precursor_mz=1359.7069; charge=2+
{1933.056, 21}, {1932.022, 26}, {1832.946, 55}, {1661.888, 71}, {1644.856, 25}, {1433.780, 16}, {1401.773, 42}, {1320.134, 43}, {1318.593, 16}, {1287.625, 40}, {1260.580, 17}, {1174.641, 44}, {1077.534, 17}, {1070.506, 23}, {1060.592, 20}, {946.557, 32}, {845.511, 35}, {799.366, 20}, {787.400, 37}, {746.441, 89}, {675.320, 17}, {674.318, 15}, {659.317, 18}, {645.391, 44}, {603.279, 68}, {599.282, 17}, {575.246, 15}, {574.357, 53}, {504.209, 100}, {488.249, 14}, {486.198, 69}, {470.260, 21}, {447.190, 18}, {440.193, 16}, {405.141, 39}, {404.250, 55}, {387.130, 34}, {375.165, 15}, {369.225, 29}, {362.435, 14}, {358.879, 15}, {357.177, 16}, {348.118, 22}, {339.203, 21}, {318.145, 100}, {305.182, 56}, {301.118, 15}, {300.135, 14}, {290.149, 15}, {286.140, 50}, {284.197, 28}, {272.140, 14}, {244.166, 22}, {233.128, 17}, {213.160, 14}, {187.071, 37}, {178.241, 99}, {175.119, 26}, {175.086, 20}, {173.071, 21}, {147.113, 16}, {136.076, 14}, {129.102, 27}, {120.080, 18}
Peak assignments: y1 +K at 147.11; y3 +SA at 305.18; y4 +V at 404.25; y6 +GI at 574.36; y7 +A at 645.39; y8 +T at 746.44; y9 +V at 845.51; y10 +T at 946.56; y11 +N at 1060.59; y12 +N at 1174.64; y14 +NL at 1401.77; y16 +PY at 1661.89; y18 +GN at 1832.95; y19 +V at 1932.02; b3 +VGE at 286.14; b4 +W(diox) at 504.21; b5 +V at 603.28; b7 +IA at 787.40; y16-NH3 at 1644.86; b4-H2O at 486.20; a2 at 129.10; int. GE at 187.07; int. VI at 213.16; int. VIA at 284.20; int. W(diox)V-CO at 290.15; int. W(diox)V at 318.15; int. EW(diox) at 348.12; int. NPY at 375.17; int. GEW(diox)-H2O at 387.13; int. GEW(diox) at 405.14; int. EW(diox)V at 447.19; int. PYNL at 488.25; Y immonium at 136.08
ID: VGEW(diox)VIAVGNPYNLNNTVTAGIVSAK
Confidence: 0.90
Runners-up: none found
PTMs: dioxidation on W4
Precursor error: -1.2 ppm
Intensity explained: 66%
Residues the ladder does not order: V1-E3, I6-A7, G9-N10, P11-Y12, N13-L14, G21-I22, S24-A25

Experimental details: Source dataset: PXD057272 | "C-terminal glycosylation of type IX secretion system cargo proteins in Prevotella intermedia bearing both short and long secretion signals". The sample was taken from Prevotella intermedia ATCC 25611 = DSM 20706. Sample details: strain: ATCC 25611; medium: brain-heart infusion and tryptic soy broth with hemin, vitamin K and cysteine; time: 24 h growth. Protein cleavage by trypsin. The experiment used Orbitrap Fusion Lumos as its mass spectrometer.